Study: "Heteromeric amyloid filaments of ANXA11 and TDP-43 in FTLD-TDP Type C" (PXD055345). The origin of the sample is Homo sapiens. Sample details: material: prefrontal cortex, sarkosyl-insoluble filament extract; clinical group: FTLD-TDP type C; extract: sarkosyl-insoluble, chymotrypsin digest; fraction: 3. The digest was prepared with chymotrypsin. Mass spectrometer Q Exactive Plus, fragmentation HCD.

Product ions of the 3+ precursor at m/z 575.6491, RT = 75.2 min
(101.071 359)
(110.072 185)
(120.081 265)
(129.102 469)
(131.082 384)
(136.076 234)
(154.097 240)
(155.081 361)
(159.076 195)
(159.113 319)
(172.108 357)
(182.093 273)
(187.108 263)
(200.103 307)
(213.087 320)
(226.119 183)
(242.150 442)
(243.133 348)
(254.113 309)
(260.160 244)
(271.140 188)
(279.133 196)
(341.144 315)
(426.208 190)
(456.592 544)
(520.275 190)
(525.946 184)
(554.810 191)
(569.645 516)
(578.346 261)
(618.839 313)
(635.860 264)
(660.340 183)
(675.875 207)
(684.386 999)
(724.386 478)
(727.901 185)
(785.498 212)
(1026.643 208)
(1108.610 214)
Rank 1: QAASPDEGALVRAAKQL
ID confidence: 99%
Calculated monoisotopic mass: 1723.9217 Da; Mass error: +2.2 ppm; Explained intensity: 62%; Cleavages seen: 8 of 16; Protein's organism: Homo sapiens; Order taken from the database: Q1-A2, G8-L10, V11-K15, Q16-L17
What each peak is:
| m/z | ion |
|---|---|
| 684.386 | y13 2+ |
| 569.645 | precursor-H2O 3+ |
| 724.386 | b15-H2O 2+ |
| 242.150 | y2-H2O |
| 131.082 | internal-AS-CO |
| 101.071 | a1 |
| 172.108 | a2 |
| 243.133 | y2-NH3 |
| 213.087 | internal-PD |
| 341.144 | b4-NH3 |
| 254.113 | b3-NH3 |
| 200.103 | b2 |
| 182.093 | b2-H2O |
| 635.860 | y12 2+ |
| 578.346 | y11 2+ |
| 260.160 | y2 |
| 785.498 | y7 |
| 1026.643 | y10 |
| 675.875 | y13-NH3 2+ |
| 159.076 | internal-AS |
| 271.140 | b3 |
| 727.901 | y14 2+ |
| 660.340 | b14-H2O 2+ |